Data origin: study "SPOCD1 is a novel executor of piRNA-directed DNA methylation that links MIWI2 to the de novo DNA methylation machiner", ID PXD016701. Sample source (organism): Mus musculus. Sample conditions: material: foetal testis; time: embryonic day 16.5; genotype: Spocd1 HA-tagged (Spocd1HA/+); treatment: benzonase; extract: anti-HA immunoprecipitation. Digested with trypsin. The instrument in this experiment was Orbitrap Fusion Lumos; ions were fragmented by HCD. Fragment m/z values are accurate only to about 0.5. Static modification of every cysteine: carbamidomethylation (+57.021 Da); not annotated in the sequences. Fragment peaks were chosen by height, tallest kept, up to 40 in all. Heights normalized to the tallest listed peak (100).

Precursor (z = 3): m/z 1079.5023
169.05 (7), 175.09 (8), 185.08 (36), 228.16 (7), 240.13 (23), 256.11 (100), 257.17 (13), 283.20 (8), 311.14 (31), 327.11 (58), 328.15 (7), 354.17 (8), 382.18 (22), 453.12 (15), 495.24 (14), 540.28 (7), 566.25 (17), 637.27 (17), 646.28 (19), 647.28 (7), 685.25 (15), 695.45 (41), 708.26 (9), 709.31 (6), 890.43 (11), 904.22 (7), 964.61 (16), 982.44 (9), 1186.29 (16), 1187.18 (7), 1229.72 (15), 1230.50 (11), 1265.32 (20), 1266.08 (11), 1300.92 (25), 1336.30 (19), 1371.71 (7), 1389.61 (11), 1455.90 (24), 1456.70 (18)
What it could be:
1. (+42.01)-AAAAPAAAAASPEAPAVSGSADPETGDEDSREVR, probability 90%
Mods: acetylation on the N-terminus | Elemental formula: C132H210N40O55 | Calculated monoisotopic mass: 3235.4865 Da | Explained intensity: 67% | Cleavages seen: 13 of 33 | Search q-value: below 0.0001 | Organism: Mus musculus | Order not fixed by the main ion series: A1-A2, P5-A6, A10-S11, P12-V17, S18-D22, P23-D27, E28-D29, S30-V33
Peak labels:
m/z 175.09: y1+
m/z 185.08: b2+
m/z 228.16: a3+
m/z 256.11: b3+
m/z 327.11: b4+
m/z 495.24: b6+
m/z 566.25: b7+
m/z 637.27: b8+
m/z 646.28: y5+
m/z 647.28: y5+ isotope
m/z 695.45: y12++
m/z 708.26: b9+
m/z 890.43: y7+
m/z 904.22: y17++
m/z 1186.29: y23++
m/z 1229.72: y24++ or b28-H2O++
m/z 1265.32: y25++
m/z 1300.92: y26++
m/z 1336.30: y27++
m/z 1389.61: y12+
m/z 1455.90: y30++